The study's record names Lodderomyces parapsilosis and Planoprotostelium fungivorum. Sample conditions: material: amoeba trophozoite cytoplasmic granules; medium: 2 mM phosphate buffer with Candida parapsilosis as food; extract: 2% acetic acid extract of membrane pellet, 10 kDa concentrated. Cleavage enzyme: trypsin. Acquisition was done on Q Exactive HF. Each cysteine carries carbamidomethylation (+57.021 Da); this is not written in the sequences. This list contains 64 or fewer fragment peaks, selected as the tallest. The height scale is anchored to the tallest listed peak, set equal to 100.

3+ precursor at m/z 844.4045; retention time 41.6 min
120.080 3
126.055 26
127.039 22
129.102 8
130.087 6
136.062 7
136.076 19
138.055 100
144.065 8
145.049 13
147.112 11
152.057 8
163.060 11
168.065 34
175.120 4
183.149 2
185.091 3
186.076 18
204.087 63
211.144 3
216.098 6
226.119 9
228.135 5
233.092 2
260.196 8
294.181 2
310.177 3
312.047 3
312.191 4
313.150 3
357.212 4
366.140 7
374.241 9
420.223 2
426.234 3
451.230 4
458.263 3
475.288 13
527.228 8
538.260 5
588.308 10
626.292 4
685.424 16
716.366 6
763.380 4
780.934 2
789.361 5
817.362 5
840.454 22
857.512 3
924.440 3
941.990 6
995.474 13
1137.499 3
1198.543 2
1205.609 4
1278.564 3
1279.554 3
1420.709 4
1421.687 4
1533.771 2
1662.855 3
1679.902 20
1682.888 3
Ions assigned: y(1)-H2O (129.102) | y(1)-NH3 (130.087) | imm(Y) (136.076) | ox HexNAc fragment (138.055) | ox HexNAc fragment (144.065) | y(1) (147.112) | ox HexNAc-2H2O (168.065) | internal PI-CO (183.149) | ox HexNAc-H2O (186.076) | ox HexNAc (204.087) | internal PI (211.144) | internal TN (216.098) | internal NL (228.135) | y(2) (260.196) | internal PIT-H2O (294.181) | internal PIT (312.191) | y(3)-NH3 (357.212) | ox HexHexNAc (366.140) | y(3) (374.241) | internal PITN (426.234) | y(4)-NH3 (458.263) | y(4) (475.288) | y(6) (685.424) | Y1(2+) (840.454) | y(8) (857.512) | Y2(2+) (941.990) | Y1 (1679.902)
Suggested sequence: SRYN[Glycan:HexNAc2Hex4]VTAPITNLK
How sure: 0.90
Alternatives: none
Theoretical neutral mass: 2530.1797 Da; Precursor error: +4.7 ppm; Bonds covered: 6 of 12; Order not shown by the fragments: S1-V5, T6-A7, P8-I9